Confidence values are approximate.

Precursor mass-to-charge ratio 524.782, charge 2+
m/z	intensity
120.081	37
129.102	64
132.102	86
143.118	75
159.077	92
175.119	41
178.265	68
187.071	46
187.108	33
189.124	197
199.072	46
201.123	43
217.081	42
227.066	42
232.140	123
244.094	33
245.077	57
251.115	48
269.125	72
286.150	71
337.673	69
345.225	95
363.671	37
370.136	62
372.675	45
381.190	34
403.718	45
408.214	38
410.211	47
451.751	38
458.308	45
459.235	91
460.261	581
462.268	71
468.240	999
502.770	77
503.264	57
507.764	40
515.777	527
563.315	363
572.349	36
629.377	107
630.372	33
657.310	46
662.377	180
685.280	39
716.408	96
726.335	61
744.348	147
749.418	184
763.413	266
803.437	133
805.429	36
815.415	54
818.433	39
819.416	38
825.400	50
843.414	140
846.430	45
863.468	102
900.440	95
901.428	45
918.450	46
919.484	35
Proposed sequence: ERTMRSVGL
ID confidence: 99%
Other candidates: none
Mods: none
Molecular formula: C42H77N15O14S
Share of listed intensity explained: 37%
Taxon: Homo sapiens
Order not shown by the fragments: T3-R5
Interpreted peaks:
- y1, 132.10
- y2, 189.12
- b2-17, 269.13
- b2, 286.15
- b5^2, 337.67
- b6-17^2, 372.68
- b6^2, 381.19
- y8-17^2, 451.75
- b8^2, 459.24
- y8^2, 460.26
- precursor-18^2, 515.78
- b5-17, 657.31
- b6-17, 744.35
- y7, 763.41
- b7-17, 843.41
- b8-17, 900.44
Likely interfering peptide: EDSSGNLLGR, 2+, precursor 524.26. Ions: y1 175.12, y2 232.14, b2 245.08, y3 345.23, y4 458.31, y5 572.35, y6 629.38, y7 716.41, y8 803.44

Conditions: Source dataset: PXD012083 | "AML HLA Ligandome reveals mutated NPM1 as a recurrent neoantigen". The sample was obtained from Homo sapiens. Experimental condition: clinical group: acute myeloid leukemia; extract: HLA-bound peptides (immunoprecipitation). Which protease was used? None; the peptides were measured undigested. Spectra were acquired by HCD fragmentation.